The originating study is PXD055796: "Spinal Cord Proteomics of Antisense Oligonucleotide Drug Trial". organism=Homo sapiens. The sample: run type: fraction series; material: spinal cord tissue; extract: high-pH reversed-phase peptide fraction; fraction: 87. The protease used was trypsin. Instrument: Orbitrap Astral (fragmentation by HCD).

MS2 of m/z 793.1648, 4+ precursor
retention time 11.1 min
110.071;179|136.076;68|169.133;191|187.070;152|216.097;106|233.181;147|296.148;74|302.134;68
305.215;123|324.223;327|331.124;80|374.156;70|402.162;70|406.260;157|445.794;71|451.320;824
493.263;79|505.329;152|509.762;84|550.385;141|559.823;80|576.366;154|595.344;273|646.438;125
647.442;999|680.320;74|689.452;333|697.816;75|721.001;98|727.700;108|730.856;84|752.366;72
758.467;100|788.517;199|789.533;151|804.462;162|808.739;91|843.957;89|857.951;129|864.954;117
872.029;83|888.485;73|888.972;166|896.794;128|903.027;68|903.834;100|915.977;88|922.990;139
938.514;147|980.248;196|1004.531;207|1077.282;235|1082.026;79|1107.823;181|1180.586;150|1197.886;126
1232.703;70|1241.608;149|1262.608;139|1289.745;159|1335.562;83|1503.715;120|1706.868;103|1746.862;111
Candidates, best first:
* (tmtpro)-TVALVTDNAVYHWSMEGESQPVK(tmtpro) (confidence 0.90)
Mods: a TMTpro tag on the N-terminus and a TMTpro tag on K23 | Formula: C129[13C]14H223N31[15N]4O43S | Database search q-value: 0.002 | Organism: Homo sapiens | Measured neutral mass: 3168.630 Da | Order taken from the database: T6-Q20
Peak labels:
647.442 → y3
451.320 → y1
689.452 → b4
324.223 → y3++
788.517 → b5
110.071 → imm(H)
406.260 → b1
576.366 → b3
505.329 → b2
550.385 → y2
922.990 → b14-NH3++
305.215 → tag ion
758.467 → y4-NH3
331.124 → internal TDN
402.162 → internal TDNA
136.076 → imm(Y)